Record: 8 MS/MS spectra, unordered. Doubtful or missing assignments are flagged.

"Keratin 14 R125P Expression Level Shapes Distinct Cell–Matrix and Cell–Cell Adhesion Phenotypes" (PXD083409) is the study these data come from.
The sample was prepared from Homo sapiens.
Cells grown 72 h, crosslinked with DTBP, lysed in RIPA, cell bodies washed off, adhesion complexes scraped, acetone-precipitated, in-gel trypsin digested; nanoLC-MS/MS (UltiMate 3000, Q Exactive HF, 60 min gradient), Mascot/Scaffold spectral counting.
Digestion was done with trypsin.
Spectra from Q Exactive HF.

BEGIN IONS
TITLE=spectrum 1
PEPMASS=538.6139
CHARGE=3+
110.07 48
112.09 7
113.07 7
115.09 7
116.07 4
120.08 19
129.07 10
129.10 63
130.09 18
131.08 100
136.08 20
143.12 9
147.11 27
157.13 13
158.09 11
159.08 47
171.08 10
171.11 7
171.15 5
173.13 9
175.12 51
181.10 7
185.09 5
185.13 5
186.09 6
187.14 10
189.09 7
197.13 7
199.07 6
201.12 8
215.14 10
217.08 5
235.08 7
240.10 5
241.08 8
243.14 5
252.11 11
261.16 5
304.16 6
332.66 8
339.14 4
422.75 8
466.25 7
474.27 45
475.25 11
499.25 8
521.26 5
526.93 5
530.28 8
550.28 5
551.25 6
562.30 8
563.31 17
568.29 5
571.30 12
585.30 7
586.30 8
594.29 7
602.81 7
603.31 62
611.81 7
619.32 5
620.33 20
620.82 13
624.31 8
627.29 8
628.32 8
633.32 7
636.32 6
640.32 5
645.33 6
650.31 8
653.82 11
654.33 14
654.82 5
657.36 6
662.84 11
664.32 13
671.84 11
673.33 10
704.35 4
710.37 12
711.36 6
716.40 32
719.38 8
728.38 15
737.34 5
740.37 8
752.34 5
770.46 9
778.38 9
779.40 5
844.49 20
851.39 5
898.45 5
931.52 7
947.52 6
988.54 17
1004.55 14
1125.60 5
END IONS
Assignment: SAISNH(ox)GSKIEGLER
Conf.: 35%
Lower-ranked matches: other (65%)
Labelled peaks: 175.12 is y1; 304.16 is y2; 474.27 is y4; 603.31 is y5; 716.40 is y6; 844.49 is y7; 422.75 is y7^2; 931.52 is y8; 988.54 is y9; 571.30 is y10^2; 628.32 is y11^2; 671.84 is y12^2; 728.38 is y13^2; 159.08 is b2; 898.45 is b9; 158.09 is y1-NH3; 585.30 is y5-H2O; 562.30 is y10-H2O^2; 619.32 is y11-H2O^2; 662.84 is y12-H2O^2; 719.38 is y13-H2O^2; 752.34 is b8-H2O; 711.36 is b14-H2O^2; 131.08 is a2; 143.12 is int(GL-CO); 157.13 is int(AI-CO); 171.11 is int(GL); 173.13 is int(IS-CO); 185.13 is int(AI); 201.12 is int(IS); 215.14 is int(IE-CO); 243.14 is int(IE); 110.07 is imm. H; 112.09 is imm. R-NH3

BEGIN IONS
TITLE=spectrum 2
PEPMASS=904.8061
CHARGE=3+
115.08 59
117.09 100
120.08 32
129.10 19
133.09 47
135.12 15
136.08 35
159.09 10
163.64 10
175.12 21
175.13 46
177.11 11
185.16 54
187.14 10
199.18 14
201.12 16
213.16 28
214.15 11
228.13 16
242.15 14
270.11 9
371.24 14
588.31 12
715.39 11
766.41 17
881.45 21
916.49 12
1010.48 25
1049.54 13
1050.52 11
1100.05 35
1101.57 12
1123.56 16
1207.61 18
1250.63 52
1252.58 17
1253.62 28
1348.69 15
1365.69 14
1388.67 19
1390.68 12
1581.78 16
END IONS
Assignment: unidentified

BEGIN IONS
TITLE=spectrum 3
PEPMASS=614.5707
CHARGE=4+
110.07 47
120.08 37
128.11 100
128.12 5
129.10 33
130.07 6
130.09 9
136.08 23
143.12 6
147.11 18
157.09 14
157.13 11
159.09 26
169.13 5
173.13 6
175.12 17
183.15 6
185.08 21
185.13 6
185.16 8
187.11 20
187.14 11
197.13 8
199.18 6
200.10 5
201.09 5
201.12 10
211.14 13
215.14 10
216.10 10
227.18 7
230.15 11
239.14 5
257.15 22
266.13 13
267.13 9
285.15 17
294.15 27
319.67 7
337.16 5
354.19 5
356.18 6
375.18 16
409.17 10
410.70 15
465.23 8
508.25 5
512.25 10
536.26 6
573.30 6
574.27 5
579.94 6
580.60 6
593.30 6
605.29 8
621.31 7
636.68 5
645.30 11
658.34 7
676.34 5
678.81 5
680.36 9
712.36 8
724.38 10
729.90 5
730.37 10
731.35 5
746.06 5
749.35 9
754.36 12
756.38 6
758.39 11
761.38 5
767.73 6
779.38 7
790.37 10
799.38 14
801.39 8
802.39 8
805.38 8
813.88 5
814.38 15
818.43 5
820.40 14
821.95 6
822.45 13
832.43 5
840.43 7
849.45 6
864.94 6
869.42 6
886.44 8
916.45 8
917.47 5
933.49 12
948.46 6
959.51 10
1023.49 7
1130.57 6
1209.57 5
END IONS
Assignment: (ac)-LEAQHQALVTLWHQLHVDM(ox)K
Conf.: 80%
Lower-ranked matches: other (20%)
Labelled peaks: 147.11 is y1; 294.15 is y2; 409.17 is y3; 508.25 is y4; 645.30 is y5; 758.39 is y6; 886.44 is y7; 1023.49 is y8; 512.25 is y8^2; 1209.57 is y9; 605.29 is y9^2; 712.36 is y11^2; 818.43 is y13^2; 724.38 is y18^3; 285.15 is b2; 356.18 is b3; 621.31 is b5; 749.35 is b6; 375.18 is b6^2; 820.40 is b7; 410.70 is b7^2; 933.49 is b8; 849.45 is b14^2; 129.10 is y1-H2O; 130.09 is y1-NH3; 230.15 is y2-CH4SO; 869.42 is y7-NH3; 573.30 is y9-CH4SO^2; 680.36 is y11-CH4SO^2; 267.13 is b2-H2O; 731.35 is b6-H2O; 802.39 is b7-H2O; 916.45 is b8-NH3; 840.43 is b14-H2O^2; 128.11 is a1; 257.15 is a2; 157.13 is int(AL-CO); 173.13 is int(VT-CO); 185.13 is int(AL); 187.14 is int(TL-CO); 197.13 is int(TL-H2O); 200.10 is int(AQ); 201.09 is int(EA); 201.12 is int(VT); 215.14 is int(TL); 266.13 is int(QH); 337.16 is int(AQH); 110.07 is imm. H; 159.09 is imm. W

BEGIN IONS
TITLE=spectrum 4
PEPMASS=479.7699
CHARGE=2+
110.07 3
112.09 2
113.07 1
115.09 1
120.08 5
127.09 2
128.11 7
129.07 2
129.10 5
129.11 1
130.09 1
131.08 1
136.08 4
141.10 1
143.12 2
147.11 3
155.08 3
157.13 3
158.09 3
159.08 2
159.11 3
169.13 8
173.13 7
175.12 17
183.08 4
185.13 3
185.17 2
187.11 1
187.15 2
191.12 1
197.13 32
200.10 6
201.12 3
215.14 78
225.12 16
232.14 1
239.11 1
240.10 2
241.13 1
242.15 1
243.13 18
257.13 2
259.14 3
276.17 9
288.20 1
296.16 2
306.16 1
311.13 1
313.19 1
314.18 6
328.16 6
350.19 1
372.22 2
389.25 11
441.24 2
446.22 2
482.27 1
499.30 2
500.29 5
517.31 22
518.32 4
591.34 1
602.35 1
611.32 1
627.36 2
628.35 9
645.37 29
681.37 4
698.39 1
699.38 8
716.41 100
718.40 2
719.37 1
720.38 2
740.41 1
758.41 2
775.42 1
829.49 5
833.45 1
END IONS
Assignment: (ac)-SLAQQLTR
Conf.: 85%
Lower-ranked matches: other (15%)
Labelled peaks: 175.12 is y1; 276.17 is y2; 389.25 is y3; 517.31 is y4; 645.37 is y5; 716.41 is y6; 829.49 is y7; 243.13 is b2; 158.09 is y1-NH3; 259.14 is y2-NH3; 372.22 is y3-NH3; 499.30 is y4-H2O; 500.29 is y4-NH3; 627.36 is y5-H2O; 628.35 is y5-NH3; 314.18 is y5-H2O^2; 698.39 is y6-H2O; 699.38 is y6-NH3; 350.19 is y6-NH3^2; 225.12 is b2-H2O; 296.16 is b3-H2O; 215.14 is a2; 157.13 is int(LA-CO); 185.13 is int(LA); 200.10 is int(AQ); 242.15 is int(QL); 257.13 is int(QQ); 313.19 is int(LAQ); 328.16 is int(AQQ); 441.24 is int(LAQQ); 112.09 is imm. R-NH3; 129.11 is imm. R

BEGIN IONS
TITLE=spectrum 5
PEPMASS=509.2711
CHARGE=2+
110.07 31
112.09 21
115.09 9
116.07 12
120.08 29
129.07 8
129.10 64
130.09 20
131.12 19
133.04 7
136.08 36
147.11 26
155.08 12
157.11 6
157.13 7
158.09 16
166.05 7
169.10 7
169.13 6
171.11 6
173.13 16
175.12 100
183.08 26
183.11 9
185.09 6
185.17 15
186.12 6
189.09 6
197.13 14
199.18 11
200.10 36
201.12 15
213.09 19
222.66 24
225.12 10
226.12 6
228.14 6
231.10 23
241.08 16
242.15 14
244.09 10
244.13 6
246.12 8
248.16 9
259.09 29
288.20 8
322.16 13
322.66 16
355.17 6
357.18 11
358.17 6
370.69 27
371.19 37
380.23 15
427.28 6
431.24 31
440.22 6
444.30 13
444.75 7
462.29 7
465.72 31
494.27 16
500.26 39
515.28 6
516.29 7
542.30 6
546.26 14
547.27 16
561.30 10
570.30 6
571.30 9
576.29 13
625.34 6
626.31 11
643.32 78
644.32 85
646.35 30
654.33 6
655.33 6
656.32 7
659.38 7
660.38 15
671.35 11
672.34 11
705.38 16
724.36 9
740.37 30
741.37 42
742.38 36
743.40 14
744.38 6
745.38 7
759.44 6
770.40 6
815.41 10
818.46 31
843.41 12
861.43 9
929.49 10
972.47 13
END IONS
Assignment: (ac)-SEVTDLRR
Conf.: 85%
Lower-ranked matches: other (15%)
Labelled peaks: 175.12 is y1; 444.30 is y3; 660.38 is y5; 759.44 is y6; 380.23 is y6^2; 444.75 is y7^2; 259.09 is b2; 843.41 is b7; 157.11 is y1-H2O; 158.09 is y1-NH3; 427.28 is y3-NH3; 542.30 is y4-NH3; 241.08 is b2-H2O; 231.10 is a2; 500.26 is prec-H2O^2; 112.09 is imm. R-NH3

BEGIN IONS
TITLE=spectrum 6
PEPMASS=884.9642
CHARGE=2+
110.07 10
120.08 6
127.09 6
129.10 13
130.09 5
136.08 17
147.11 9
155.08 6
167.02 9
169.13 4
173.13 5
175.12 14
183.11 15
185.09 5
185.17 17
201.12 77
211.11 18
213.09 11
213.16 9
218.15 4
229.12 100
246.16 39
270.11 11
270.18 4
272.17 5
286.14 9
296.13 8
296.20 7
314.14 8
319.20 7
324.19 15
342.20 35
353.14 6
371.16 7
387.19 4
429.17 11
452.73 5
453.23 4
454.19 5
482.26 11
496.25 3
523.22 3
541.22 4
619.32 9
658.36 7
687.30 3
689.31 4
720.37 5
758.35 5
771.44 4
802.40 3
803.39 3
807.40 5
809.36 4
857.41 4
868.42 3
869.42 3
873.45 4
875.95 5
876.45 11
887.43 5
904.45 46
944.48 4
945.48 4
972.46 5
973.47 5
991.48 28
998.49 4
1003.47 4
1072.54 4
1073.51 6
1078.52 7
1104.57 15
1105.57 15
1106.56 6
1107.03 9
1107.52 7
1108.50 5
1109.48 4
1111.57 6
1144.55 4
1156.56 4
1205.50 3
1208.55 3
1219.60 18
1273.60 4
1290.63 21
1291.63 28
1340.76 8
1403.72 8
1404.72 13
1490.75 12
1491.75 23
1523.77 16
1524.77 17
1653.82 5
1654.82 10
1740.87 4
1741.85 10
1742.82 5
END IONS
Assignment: no reliable match

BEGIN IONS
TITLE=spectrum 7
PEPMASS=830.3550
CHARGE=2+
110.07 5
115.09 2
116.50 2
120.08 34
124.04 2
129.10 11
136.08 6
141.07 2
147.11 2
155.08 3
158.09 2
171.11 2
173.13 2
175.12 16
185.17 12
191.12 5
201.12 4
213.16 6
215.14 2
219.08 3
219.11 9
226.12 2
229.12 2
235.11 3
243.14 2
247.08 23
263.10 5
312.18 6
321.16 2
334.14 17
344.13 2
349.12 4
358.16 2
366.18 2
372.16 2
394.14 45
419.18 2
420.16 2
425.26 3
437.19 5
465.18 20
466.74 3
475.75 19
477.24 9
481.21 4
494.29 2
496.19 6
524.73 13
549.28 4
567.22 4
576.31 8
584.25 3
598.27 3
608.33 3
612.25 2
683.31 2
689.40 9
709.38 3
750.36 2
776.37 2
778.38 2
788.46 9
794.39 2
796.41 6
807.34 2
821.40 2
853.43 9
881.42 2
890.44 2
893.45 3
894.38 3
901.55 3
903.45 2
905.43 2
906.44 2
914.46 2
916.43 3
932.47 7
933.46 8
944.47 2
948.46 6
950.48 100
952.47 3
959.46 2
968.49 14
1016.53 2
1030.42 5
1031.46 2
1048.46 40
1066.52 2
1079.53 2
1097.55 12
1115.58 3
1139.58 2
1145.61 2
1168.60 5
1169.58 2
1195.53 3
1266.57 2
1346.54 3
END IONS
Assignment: MDFAFPGSTNS(ph)LHR
Conf.: 95%
Labelled peaks: 175.12 is y1; 312.18 is y2; 425.26 is y3; 807.34 is y6; 894.38 is y7; 1048.46 is y9; 524.73 is y9^2; 1195.53 is y10; 598.27 is y10^2; 1266.57 is y11; 247.08 is b2; 394.14 is b3; 465.18 is b4; 612.25 is b5; 158.09 is y1-NH3; 494.29 is y4-H3PO4; 608.33 is y5-H3PO4; 709.38 is y6-H3PO4; 796.41 is y7-H3PO4; 853.43 is y8-H3PO4; 950.48 is y9-H3PO4; 475.75 is y9-H3PO4^2; 1097.55 is y10-H3PO4; 549.28 is y10-H3PO4^2; 1168.60 is y11-H3PO4; 219.08 is a2; 437.19 is a4; 584.25 is a5; 155.08 is int(PG); 191.12 is int(FA-CO); 219.11 is int(FA); 235.11 is int(DF-CO); 263.10 is int(DF); 334.14 is int(DFA); 366.18 is int(FAF); 481.21 is int(DFAF); 110.07 is imm. H; 120.08 is imm. F

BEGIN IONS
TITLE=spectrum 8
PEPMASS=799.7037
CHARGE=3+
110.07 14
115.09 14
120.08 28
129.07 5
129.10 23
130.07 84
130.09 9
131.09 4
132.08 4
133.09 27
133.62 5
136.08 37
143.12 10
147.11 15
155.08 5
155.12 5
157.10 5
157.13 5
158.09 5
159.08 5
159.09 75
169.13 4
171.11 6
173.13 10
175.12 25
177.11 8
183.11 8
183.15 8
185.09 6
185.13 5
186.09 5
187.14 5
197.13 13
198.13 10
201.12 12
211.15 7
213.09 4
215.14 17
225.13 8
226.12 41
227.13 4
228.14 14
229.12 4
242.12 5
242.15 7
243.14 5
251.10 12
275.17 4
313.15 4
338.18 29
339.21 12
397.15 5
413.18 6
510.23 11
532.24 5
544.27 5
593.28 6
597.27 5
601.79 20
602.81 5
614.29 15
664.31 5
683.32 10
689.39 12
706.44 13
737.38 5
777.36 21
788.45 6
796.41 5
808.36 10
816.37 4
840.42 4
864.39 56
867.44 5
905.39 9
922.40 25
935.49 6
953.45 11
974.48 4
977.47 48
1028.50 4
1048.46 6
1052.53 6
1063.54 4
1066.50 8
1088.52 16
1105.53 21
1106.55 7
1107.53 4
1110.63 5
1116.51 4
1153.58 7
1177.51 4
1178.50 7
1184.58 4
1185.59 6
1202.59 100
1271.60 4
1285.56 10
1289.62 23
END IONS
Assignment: LNEH(ox)PSNNWSPQLSYFEYR
Conf.: 70%
Lower-ranked matches: other (30%)
Labelled peaks: 175.12 is y1; 338.18 is y2; 614.29 is y4; 777.36 is y5; 864.39 is y6; 977.47 is y7; 1105.53 is y8; 1202.59 is y9; 601.79 is y9^2; 1289.62 is y10; 228.14 is b2; 510.23 is b4; 808.36 is b7; 922.40 is b8; 158.09 is y1-NH3; 597.27 is y4-NH3; 1088.52 is y8-NH3; 544.27 is y8-H2O^2; 1184.58 is y9-H2O; 593.28 is y9-NH3^2; 1271.60 is y10-H2O; 905.39 is b8-NH3; 1177.51 is b10-H2O; 1178.50 is b10-NH3; 157.10 is int(PS-CO); 173.13 is int(LS-CO); 183.11 is int(LS-H2O); 185.09 is int(PS); 198.13 is int(PQ-CO); 201.12 is int(LS); 226.12 is int(PQ); 242.15 is int(QL); 251.10 is int(SY); 313.15 is int(SPQ); 339.21 is int(PQL); 397.15 is int(NEH(ox)); 413.18 is int(PSNN); 110.07 is imm. H; 120.08 is imm. F; 136.08 is imm. Y; 159.09 is imm. W; 227.13 is int(PQ) M+1; 1185.59 is y9-H2O M+1